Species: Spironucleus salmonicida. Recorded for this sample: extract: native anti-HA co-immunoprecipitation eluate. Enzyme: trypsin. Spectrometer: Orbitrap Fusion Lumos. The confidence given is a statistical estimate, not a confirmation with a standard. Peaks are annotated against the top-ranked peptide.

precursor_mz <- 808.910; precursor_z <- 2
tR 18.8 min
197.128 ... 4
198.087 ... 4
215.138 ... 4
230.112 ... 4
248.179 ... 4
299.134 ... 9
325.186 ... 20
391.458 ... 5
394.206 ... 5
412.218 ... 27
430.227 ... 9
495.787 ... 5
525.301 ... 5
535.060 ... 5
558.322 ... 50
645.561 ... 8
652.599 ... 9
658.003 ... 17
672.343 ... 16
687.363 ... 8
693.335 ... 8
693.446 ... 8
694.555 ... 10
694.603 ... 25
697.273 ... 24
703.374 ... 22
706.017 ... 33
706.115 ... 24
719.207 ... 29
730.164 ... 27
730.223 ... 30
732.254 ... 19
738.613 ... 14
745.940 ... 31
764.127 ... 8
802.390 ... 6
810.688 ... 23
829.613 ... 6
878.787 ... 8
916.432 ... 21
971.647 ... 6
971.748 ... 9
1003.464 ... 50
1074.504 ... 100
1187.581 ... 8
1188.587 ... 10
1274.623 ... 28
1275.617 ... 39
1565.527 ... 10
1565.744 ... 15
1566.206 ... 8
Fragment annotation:
mz,ion
558.322,y5
687.363,y6
802.390,y7
916.432,y8
1003.464,y9
1074.504,y10
1187.581,y11
1274.623,y12
215.138,b2
430.227,b4
197.128,b2-18
325.186,b3-18
412.218,b4-18
525.301,b5-18
299.134,internal PNS
1188.587,y11+i
1275.617,y12+i
Candidate sequences: {"ITQSIASNDEPNSIK": "99%"}
Modifications: none | Theoretical neutral mass: 1615.8053 Da | Share of listed intensity explained: 45% | Protein: Importin beta-3 subunit (SS50377_15117, V6LKJ9) | Stretches of unproven order: I1-T2, P11-K15